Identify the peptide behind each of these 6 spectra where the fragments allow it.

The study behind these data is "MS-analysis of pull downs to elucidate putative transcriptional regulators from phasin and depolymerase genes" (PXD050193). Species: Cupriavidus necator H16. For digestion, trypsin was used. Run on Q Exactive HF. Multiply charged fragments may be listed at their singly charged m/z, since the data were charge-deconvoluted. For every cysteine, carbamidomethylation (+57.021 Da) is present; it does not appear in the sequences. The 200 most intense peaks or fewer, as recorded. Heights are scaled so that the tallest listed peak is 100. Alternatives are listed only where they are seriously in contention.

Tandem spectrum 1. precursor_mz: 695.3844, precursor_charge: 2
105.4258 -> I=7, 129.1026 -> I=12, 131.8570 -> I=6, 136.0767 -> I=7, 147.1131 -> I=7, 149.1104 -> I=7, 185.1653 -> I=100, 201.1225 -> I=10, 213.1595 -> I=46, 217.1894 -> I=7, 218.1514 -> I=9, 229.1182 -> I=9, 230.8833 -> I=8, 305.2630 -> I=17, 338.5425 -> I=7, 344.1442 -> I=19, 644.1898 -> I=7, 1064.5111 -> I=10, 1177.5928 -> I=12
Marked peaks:
- y1 +K, 147.1131
- y2 +A, 218.1514
- y9, 1064.5111
- y10 +L, 1177.5928
- b2 +LV, 213.1595
- y1-H2O, 129.1026
- y2-NH3, 201.1225
- a2, 185.1653
- internal LD, 229.1182
- internal LDD, 344.1442
Peptide call: LVLDDIQFDLAK
ID confidence: very likely
Close rivals: -
Modifications: none
Elemental formula: C64H104N14O20
Error: -0.6 ppm
Protein: Conserved hypothetical membrane protein (H16_B2071, Q0JZH1)
Residues whose order the peaks leave open: L1-V2, D4-L10

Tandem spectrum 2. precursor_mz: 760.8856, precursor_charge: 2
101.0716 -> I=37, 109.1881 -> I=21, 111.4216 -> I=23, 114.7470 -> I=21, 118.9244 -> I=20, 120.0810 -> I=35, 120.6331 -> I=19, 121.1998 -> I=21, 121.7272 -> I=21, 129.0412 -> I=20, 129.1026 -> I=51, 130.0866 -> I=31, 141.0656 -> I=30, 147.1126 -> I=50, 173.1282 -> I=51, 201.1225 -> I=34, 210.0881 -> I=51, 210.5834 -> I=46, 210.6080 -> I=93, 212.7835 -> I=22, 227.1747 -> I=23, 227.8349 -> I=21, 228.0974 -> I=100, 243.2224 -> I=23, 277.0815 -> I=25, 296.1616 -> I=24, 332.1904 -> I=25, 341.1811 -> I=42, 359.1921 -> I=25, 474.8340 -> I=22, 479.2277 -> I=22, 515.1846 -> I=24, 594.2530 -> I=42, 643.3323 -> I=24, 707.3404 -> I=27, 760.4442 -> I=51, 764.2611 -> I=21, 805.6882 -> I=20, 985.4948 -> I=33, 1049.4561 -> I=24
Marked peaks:
- y1 +K, 147.1126
- y3 +GQ, 332.1904
- y4 +M[Oxidation], 479.2277
- y5 +D, 594.2530
- y6 +I, 707.3404
- b4, 359.1921
- y1-H2O, 129.1026
- y1-NH3, 130.0866
- y9-CH4SO, 985.4948
- b2-H2O, 141.0656
- b3-H2O, 228.0974
- b4-H2O, 341.1811
- imm. Q, 101.0716
Peptide call: GTSLLDNIIDM[Oxidation]GQK
ID confidence: very likely
Close rivals: -
Modifications: oxidation on M11
Elemental formula: C63H109N17O24S
Error: +0.9 ppm
Protein: GntR family transcriptional regulator (H16_B0054, Q0K564)
Residues whose order the peaks leave open: G1-L4, L5-I8, G12-Q13

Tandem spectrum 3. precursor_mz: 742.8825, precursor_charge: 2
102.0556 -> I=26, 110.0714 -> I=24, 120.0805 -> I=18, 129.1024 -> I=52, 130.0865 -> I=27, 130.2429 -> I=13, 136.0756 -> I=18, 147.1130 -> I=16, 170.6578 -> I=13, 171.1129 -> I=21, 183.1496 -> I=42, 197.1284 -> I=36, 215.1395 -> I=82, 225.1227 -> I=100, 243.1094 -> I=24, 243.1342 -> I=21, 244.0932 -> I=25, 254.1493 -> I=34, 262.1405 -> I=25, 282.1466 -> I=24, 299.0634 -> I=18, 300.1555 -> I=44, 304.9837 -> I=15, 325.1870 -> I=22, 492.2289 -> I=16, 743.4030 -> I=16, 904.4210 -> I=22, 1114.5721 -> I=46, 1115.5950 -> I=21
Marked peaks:
- y1 +K, 147.1130
- y2 +D, 262.1405
- y4 +TE, 492.2289
- y10, 1114.5721
- b2 +EL, 243.1342
- b3 +G, 300.1555
- y1-H2O, 129.1024
- y1-NH3, 130.0865
- b2-H2O, 225.1227
- b3-H2O, 282.1466
- a1, 102.0556
- a2, 215.1395
- internal LG, 171.1129
- internal NQ, 243.1094
- internal PLN, 325.1870
Peptide call: ELGAPLNQAVTEDK
ID confidence: near certain
Close rivals: -
Modifications: none
Elemental formula: C63H105N17O24
Error: -0.9 ppm
Protein: Electron transfer flavoprotein-ubiquinone oxidoreductase (fixC, Q0KC07)
Residues whose order the peaks leave open: E1-L2, P5-V10, T11-E12

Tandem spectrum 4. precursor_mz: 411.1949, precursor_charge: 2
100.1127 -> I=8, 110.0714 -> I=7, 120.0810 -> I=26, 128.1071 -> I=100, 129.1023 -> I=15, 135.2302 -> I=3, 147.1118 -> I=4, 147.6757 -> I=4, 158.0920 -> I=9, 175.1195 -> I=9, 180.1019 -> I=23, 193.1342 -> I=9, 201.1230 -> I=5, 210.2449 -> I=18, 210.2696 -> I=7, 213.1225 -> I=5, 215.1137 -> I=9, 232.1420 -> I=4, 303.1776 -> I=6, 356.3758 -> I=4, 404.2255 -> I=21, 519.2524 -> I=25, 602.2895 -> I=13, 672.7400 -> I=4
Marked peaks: no assignments
Peptide call: no peptide assigned

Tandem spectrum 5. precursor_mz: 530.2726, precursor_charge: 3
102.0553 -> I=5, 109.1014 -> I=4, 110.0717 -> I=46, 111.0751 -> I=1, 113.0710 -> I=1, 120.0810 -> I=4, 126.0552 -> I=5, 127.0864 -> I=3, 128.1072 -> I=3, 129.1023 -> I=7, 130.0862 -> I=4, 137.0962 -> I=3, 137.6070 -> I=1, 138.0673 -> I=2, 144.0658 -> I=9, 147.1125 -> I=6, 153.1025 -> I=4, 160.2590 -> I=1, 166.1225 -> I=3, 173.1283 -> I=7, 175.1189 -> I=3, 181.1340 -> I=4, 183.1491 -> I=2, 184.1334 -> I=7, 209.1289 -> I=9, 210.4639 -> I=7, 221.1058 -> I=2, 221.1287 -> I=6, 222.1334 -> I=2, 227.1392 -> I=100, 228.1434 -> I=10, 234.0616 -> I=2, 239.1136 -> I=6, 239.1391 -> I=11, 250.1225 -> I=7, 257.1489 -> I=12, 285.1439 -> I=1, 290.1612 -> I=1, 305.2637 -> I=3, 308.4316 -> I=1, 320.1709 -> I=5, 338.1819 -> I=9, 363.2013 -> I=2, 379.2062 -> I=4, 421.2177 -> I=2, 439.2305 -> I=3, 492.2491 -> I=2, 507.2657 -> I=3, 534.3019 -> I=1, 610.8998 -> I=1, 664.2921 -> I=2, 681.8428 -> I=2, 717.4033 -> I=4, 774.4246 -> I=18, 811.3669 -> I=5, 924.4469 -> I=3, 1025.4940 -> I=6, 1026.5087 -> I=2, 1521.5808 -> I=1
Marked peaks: no assignments
Peptide call: no reliable match

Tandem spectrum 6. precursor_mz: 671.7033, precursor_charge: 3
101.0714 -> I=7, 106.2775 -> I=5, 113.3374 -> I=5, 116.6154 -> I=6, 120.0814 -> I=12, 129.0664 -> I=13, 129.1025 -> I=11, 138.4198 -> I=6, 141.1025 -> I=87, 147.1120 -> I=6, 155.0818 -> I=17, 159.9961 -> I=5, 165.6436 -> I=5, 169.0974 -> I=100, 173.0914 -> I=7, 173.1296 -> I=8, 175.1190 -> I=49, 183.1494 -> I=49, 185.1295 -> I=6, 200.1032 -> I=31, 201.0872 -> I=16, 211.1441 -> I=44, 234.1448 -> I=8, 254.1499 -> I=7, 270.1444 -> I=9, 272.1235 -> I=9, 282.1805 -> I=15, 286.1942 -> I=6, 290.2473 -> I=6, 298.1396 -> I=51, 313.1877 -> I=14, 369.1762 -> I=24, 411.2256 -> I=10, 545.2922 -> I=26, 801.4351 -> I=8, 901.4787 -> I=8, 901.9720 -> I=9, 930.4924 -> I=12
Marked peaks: no assignments
Peptide call: no confident match